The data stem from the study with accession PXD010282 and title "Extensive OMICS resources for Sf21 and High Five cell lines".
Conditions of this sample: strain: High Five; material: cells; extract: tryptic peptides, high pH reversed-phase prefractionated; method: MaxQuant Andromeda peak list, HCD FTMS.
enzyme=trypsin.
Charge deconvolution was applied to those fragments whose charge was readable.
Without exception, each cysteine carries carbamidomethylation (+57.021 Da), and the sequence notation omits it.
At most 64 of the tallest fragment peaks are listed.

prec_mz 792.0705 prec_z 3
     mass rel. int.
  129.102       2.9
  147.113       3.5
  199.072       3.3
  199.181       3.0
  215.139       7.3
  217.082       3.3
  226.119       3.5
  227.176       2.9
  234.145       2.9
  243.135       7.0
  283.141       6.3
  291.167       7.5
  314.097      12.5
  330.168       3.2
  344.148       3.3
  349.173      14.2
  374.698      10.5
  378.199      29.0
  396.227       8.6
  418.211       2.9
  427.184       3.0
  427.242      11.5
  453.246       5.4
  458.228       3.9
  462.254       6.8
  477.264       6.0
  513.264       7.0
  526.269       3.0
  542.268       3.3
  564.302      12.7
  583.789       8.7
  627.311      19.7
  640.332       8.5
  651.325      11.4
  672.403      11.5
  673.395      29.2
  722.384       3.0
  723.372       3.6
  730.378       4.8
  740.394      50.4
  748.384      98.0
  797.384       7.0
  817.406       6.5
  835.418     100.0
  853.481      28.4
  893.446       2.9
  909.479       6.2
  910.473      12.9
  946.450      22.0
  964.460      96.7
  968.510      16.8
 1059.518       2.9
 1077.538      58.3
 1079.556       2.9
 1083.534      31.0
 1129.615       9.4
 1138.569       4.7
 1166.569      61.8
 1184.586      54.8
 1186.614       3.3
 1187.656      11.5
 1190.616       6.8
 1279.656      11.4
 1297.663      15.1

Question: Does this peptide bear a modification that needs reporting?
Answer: The answer is no.

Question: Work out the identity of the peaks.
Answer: y1 147.11, y2 234.15, y3 291.17, y4 378.20, y5 477.26, y6 564.30, y7 651.33, y8 748.38, y8(2+) 374.70, y9 835.42, y9(2+) 418.21, y10 964.46, y11 1077.54, y12 1190.62, b6 513.26, b7 627.31, b8 740.39, b9 853.48, b10 968.51, b11 1083.53, b12 1184.59, b13 1297.66, y1-18 129.10, y8-18 730.38, y9-18 817.41, y10-18 946.45, y11-18 1059.52, y22-18(2+) 1079.56, b8-18 722.38, b8-17 723.37, b12-18 1166.57, b13-18 1279.66, int DT-18 199.07, int LL-28 199.18, int TL 215.14, int DT 217.08, int PAG 226.12, int LL 227.18, int LE 243.14, int DTL 330.17, int LDD 344.15, int PSSVS 458.23

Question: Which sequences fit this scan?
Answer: TPAGSVNLLDDTLLESPSSVSGSK (95%)

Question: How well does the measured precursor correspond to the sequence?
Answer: The calculated m/z comes out at 792.0710, for an error of -0.6 ppm.

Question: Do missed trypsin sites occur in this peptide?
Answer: It has none.

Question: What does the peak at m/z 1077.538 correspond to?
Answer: Peak m/z 1077.538 -> y11: the last 11 residues (LESPSSVSGSK), charge 1+.

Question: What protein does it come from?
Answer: Ras-specific guanine nucleotide-releasing factor RalGPS2 (LOC113495587, A0A7E5VPT6, Trichoplusia ni), residues 412 to 435.